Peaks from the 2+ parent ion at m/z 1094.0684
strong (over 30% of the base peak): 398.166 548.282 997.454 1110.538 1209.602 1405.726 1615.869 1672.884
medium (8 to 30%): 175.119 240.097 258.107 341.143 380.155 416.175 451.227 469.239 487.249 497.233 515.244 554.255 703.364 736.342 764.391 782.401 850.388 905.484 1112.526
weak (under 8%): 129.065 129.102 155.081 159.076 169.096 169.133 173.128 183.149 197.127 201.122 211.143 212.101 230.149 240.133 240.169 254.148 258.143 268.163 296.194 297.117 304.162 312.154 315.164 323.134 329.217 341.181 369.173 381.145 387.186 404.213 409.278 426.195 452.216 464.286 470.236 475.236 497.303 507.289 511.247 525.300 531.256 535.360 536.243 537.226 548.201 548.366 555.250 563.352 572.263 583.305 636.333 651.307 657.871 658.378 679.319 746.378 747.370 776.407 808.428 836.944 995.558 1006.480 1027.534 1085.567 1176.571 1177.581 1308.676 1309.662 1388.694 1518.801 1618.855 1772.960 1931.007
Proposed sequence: EQTGVGPLPVVLFNGMPFER [secure, 99%]
Calculated mass: 2186.1194 Da
Intensity explained: 74%
Bonds covered: 17 of 19
Organism: Homo sapiens
Residues the ladder does not order: E1-Q2, T3-G4
Identified fragments:
175.119  y1
304.162  y2
451.227  y3
548.282  y4
679.319  y5
736.342  y6
850.388  y7
997.454  y8
1110.538  y9
1209.602  y10
1308.676  y11
1405.726  y12
703.364  y12^2+
1518.801  y13
1615.869  y14
808.428  y14^2+
1672.884  y15
836.944  y15^2+
258.107  b2
416.175  b4
515.244  b5
572.263  b6
782.401  b8
531.256  y4-NH3
1388.694  y12-NH3
240.097  b2-H2O
341.143  b3-H2O
398.166  b4-H2O
497.233  b5-H2O
554.255  b6-H2O
651.307  b7-H2O
764.391  b8-H2O
487.249  a5
155.081  internal GP
159.076  internal TG
169.133  internal PV-CO
183.149  internal PL-CO
197.127  internal PV
211.143  internal PL
240.133  internal TGV-H2O
254.148  internal VGP
258.143  internal TGV
268.163  internal GPL
296.194  internal PVV
315.164  internal TGVG
409.278  internal LPVV

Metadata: The sample was prepared from Homo sapiens. Method used for fragmentation: HCD.